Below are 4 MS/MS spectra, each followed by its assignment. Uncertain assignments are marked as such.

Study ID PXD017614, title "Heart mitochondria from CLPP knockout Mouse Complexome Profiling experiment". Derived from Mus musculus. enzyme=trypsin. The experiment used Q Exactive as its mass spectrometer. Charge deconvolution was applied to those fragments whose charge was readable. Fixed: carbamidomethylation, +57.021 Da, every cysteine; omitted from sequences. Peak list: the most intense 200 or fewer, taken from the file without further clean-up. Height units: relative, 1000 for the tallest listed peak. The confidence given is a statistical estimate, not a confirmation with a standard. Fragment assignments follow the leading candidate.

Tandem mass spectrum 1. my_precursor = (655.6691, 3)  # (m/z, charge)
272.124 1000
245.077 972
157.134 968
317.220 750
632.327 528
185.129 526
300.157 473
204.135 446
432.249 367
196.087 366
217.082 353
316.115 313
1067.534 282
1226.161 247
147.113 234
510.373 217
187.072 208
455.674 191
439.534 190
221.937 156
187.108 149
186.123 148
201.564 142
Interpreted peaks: 147.11 [y1 +K]; 204.14 [y2 +G]; 317.22 [y3 +L]; 432.25 [y4 +D]; 632.33 [y6 +AE]; 185.13 [b2 +LA]; 300.16 [b3 +D]; 186.12 [y2-H2O]; 187.11 [y2-NH3]; 157.13 [a2]; 187.07 [int. AD]; 217.08 [int. DE-CO]; 245.08 [int. DE]; 272.12 [int. GVD]; 316.12 [int. ADE]
Candidate sequences:
1. LADEVGVDVAQHVAEDLGK (prob. 0.90)
Measured neutral mass: 1963.985 Da

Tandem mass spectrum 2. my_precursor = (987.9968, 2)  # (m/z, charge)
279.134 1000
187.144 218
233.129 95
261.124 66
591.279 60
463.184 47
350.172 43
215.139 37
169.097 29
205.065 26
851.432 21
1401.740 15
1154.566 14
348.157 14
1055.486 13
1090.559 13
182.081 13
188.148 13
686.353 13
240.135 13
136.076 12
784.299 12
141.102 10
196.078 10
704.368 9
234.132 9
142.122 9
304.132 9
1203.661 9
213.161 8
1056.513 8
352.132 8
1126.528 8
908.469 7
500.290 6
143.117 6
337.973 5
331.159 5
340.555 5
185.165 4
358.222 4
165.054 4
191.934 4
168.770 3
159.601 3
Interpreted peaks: 182.08 [y1 +Y]; 279.13 [y2 +P]; 350.17 [y3 +A]; 215.14 [b2 +TI]; 261.12 [y2-H2O]; 187.14 [a2]; 141.10 [int. AP-CO]; 169.10 [int. AP]; 185.17 [int. VL-CO]; 205.07 [int. GM[Oxidation]]; 213.16 [int. VL]; 304.13 [int. GM[Oxidation]V]; 331.16 [int. SDK]; 348.16 [int. PYS]; 352.13 [int. FGM[Oxidation]]; 463.18 [int. PYSD]; 591.28 [int. PYSDK]; 136.08 [imm Y]; 188.15 [a2 iso1]
Candidate sequences:
1. TIPYSDKLFGM[Oxidation]VLGSAPY (prob. 0.60)
2. other (prob. 0.40)
Measured neutral mass: 1973.979 Da

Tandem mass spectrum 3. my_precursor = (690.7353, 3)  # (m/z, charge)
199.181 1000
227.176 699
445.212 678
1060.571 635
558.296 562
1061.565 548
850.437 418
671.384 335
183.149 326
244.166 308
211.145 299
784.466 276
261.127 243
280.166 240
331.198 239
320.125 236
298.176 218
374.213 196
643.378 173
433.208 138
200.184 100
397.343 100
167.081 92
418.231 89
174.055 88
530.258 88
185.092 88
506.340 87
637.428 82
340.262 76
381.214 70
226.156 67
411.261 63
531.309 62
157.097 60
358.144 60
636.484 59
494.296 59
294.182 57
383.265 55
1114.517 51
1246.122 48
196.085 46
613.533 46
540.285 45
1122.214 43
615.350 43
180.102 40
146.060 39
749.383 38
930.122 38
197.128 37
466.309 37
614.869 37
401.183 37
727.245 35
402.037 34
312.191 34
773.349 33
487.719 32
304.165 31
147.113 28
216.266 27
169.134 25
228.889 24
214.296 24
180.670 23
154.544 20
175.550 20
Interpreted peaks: 147.11 [y1 +K]; 244.17 [y2 +P]; 331.20 [y3 +S]; 418.23 [y4 +S]; 531.31 [y5 +L]; 749.38 [y6 +W[Dioxidation]]; 850.44 [y7 +T]; 1060.57 [y9 +PL]; 615.35 [y16³⁺]; 227.18 [b2 +II]; 340.26 [b3 +L]; 637.43 [b6 +PSL]; 784.47 [b7 +M[Oxidation]]; 226.16 [y2-H2O]; 157.10 [y3-H2O²⁺]; 506.34 [b5-H2O]; 199.18 [a2]; 167.08 [int. PS-H2O]; 183.15 [int. LP-CO]; 185.09 [int. PS]; 211.15 [int. LP]; 261.13 [int. LM[Oxidation]]; 280.17 [int. LPS-H2O]; 294.18 [int. PLT-H2O]; 298.18 [int. LPS]; 312.19 [int. PLT]; 320.13 [int. TW[Dioxidation]]; 374.21 [int. LM[Oxidation]L]; 411.26 [int. ILPS]; 433.21 [int. LTW[Dioxidation]]; 445.21 [int. PSLM[Oxidation]]; 530.26 [int. PLTW[Dioxidation]]; 558.30 [int. PSLM[Oxidation]L]; 671.38 [int. PSLM[Oxidation]LL]; 200.18 [a2 iso1]
Candidate sequences:
1. IILPSLM[Oxidation]LLPLTW[Dioxidation]LSSPK (prob. 0.90)
Measured neutral mass: 2069.184 Da

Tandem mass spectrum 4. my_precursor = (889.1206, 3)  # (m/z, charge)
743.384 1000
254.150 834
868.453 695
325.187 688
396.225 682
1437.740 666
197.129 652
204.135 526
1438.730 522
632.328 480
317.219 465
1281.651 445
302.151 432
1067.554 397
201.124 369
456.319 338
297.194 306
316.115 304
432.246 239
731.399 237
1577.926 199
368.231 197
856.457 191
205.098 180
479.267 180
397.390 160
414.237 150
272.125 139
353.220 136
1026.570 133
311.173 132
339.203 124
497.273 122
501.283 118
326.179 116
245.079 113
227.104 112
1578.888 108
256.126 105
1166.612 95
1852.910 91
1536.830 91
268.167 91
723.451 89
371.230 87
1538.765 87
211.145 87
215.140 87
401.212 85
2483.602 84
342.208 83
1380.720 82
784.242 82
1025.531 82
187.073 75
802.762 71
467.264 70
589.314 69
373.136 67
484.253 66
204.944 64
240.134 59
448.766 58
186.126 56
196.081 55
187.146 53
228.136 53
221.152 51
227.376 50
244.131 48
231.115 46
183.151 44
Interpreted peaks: 204.14 [y2 +GK]; 317.22 [y3 +L]; 432.25 [y4 +D]; 632.33 [y6 +AE]; 731.40 [y7 +V]; 868.45 [y8 +H]; 1067.55 [y10 +AQ]; 1166.61 [y11 +V]; 1281.65 [y12 +D]; 1380.72 [y13 +V]; 1437.74 [y14 +G]; 205.10 [b2 +GF]; 302.15 [b3 +P]; 186.13 [y2-H2O]; 414.24 [y4-H2O]; 228.14 [int. VGA]; 244.13 [int. AAT]; 254.15 [int. PVG]; 272.13 [int. GVD]; 316.12 [int. ADE]; 325.19 [int. PVGA]; 396.23 [int. PVGAA]; 497.27 [int. PVGAAT]
Candidate sequences:
1. GFPVGAATLADEVGVDVAQHVAEDLGK (prob. 0.99)
Measured neutral mass: 2664.340 Da